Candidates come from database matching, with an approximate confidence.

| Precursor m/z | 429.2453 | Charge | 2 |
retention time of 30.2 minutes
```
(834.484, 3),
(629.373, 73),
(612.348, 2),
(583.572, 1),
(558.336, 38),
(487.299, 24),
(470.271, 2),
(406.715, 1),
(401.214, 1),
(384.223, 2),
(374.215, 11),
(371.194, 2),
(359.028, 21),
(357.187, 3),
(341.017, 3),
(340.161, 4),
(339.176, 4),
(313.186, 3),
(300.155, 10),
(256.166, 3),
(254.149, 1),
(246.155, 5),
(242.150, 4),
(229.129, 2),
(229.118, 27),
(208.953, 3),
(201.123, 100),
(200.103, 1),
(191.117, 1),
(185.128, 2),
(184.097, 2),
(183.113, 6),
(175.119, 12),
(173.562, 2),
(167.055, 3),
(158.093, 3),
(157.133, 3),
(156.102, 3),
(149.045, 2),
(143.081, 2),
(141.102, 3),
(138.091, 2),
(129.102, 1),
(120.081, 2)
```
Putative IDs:
- DLAAIQAR, 99%
Modifications: none
Elemental formula: C36H64N12O12
Calculated mass: 856.4767 Da
Mass error: -0.7 ppm
Share of listed intensity explained: 83%
Bond coverage: 6 of 7
Neutral mass: 856.476 Da
Order not shown by the fragments: D1-L2
Peak annotations: 143.081 internal-AA, 157.133 internal-LA-28, 158.093 y1-17, 175.119 y1, 185.128 internal-LA, 200.103 internal-QA, 201.123 a2, 229.118 b2, 229.129 y2-17, 242.150 internal-IQ, 246.155 y2, 256.166 internal-LAA, 300.155 b3, 313.186 internal-AIQ, 357.187 y3-17, 371.194 b4, 374.215 y3, 384.223 internal-AAIQ, 470.271 y4-17, 487.299 y4, 558.336 y5, 612.348 y6-17, 629.373 y6

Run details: The digestion used trypsin. Acquired on Orbitrap Fusion.